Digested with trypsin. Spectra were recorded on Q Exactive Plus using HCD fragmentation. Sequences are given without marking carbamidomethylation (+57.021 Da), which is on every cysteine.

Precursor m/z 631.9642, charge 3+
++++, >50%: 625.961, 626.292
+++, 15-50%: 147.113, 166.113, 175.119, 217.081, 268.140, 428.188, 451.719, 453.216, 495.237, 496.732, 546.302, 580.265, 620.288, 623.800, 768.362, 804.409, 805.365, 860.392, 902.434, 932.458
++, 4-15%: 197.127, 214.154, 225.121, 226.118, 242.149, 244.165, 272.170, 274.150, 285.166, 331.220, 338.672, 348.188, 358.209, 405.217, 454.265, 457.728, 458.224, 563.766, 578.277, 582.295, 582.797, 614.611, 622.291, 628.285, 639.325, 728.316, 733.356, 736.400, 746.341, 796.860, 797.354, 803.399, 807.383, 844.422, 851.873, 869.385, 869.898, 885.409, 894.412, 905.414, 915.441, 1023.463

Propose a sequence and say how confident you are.
QRPQEEHSPEESERR [99%]

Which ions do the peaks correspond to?
y2++ = 166.11, y1 = 175.12, ES internal = 217.08, PQ internal = 226.12, b2-NH3 = 268.14, y4++ = 274.15, b2 = 285.17, y2 = 331.22, y5++ = 338.67, y7++ = 451.72, b7++ = 453.22, y8++ = 495.24, b8++ = 496.73, y9++ = 563.77, b5-NH3 = 622.29, prec-H2O+++ = 625.96, prec-NH3+++ = 626.29, y10++ = 628.29, b5 = 639.33, PEESER internal = 728.32, b6 = 768.36, y13-NH3++ = 796.86, b14-NH3++ = 851.87, b14++ = 860.39, y7-NH3 = 885.41, y7 = 902.43, b7 = 905.41
Probable co-eluting peptide: QLESTQTESNK (2+), giving y1 = 147.11, b2 = 242.15, y3 = 348.19, b4 = 458.22, y5 = 578.28, y7 = 807.38, y8 = 894.41, y9 = 1023.46